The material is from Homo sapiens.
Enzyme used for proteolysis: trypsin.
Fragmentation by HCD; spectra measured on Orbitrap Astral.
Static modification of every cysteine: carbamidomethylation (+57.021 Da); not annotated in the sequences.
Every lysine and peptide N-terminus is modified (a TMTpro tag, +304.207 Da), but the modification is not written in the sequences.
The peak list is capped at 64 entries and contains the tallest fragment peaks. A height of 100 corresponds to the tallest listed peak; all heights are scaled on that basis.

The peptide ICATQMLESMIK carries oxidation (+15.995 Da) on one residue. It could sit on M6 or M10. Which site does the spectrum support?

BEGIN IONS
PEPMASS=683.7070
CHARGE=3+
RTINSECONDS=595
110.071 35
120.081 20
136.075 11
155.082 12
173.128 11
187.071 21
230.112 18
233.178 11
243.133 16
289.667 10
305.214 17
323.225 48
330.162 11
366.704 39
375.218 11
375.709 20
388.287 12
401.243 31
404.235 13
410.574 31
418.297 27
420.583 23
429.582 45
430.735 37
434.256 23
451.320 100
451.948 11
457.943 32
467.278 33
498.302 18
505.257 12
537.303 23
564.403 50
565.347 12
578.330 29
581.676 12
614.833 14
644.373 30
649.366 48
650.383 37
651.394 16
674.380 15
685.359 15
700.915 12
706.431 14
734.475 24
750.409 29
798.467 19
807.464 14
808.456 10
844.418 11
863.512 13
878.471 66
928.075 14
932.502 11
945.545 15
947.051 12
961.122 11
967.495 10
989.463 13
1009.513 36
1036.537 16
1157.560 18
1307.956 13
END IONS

Take y(4) at 798.467 and b(6) at 1009.513: this evidence fits M10 and not M6. Site assignment: M10 (ICATQMLESM[+15.9949]IK).

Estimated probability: 99%
Peak annotations: 451.320 (y(1)), 878.471 (b(5)), 564.403 (y(2)), 649.366 (b(3)), 1009.513 (b(6)), 578.330 (b(2)), 750.409 (b(4)), 418.297 (b(1)), 734.475 (y(4)-CH4SO), 798.467 (y(4)), 305.214 (intact tag), 863.512 (y(5)-CH4SO)